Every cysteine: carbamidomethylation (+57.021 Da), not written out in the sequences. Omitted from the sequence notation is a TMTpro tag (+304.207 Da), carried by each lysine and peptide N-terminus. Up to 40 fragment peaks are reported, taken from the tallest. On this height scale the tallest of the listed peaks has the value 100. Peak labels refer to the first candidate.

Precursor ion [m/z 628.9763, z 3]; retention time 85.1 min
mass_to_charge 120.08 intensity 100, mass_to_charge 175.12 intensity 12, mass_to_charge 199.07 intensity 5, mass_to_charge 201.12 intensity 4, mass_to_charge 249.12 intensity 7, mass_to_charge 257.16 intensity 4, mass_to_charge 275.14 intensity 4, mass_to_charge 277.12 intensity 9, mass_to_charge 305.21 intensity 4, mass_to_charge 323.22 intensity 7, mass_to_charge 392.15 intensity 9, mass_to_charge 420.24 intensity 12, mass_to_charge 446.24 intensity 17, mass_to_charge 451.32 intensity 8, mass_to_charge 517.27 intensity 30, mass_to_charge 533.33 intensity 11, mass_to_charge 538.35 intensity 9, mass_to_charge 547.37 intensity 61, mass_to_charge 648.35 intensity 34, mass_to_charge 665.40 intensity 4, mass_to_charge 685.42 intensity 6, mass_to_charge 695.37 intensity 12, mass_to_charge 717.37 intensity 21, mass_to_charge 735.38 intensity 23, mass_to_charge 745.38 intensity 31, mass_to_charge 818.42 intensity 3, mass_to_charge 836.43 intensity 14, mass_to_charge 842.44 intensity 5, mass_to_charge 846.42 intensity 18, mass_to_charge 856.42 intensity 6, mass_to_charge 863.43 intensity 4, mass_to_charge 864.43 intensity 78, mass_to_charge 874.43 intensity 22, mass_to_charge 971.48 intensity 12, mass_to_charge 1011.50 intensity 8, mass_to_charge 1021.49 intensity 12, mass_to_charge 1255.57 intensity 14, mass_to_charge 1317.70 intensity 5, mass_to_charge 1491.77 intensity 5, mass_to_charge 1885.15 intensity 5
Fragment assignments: 175.12 y(1)+, 446.24 y(4)+, 517.27 y(5)+, 745.38 y(7)+, 874.43 y(8)+, 1021.49 y(9)+, 420.24 b(1)+, 533.33 b(2)+, 648.35 b(3)+, 735.38 b(4)+, 864.43 b(5)+, 1011.50 b(6)+, 1255.57 b(8)+, 257.16 y(2)-NH3+, 856.42 y(8)-H2O+, 717.37 b(4)-H2O+, 846.42 b(5)-H2O+, 836.43 a(5)+, 249.12 internal-EF-CO, 277.12 internal-EF, 392.15 internal-FED, 120.08 imm F, 305.21 cleaved tag
Ranking: {"DLDSEFEDLAGDVR": "very high, 99%"}
Mods: only the fixed ones | Formula: C74[13C]7H126N18[15N]2O31 | Calculated mass: 1883.9073 Da | Mass error: -0.1 ppm | Intensity explained: 76% | Backbone bonds with an ion: 11 of 13 | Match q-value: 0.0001 | From protein: PDZ domain-containing protein 8 (Pdzd8, D3ZXY2) | Residues: 492-505 | Species: Rattus norvegicus | Neutral mass: 1883.907 Da | Residues whose order the peaks leave open: G11-V13

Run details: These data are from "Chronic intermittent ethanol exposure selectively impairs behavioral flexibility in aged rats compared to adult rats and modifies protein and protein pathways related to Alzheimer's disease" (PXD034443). Origin (species): Rattus norvegicus. The sample: material: hippocampus; time: aged (70 weeks old at start); tmt mix: ethanol gavage and water gavage rats; fraction: 3. Cleavage enzyme: trypsin. Which instrument? Q Exactive HF.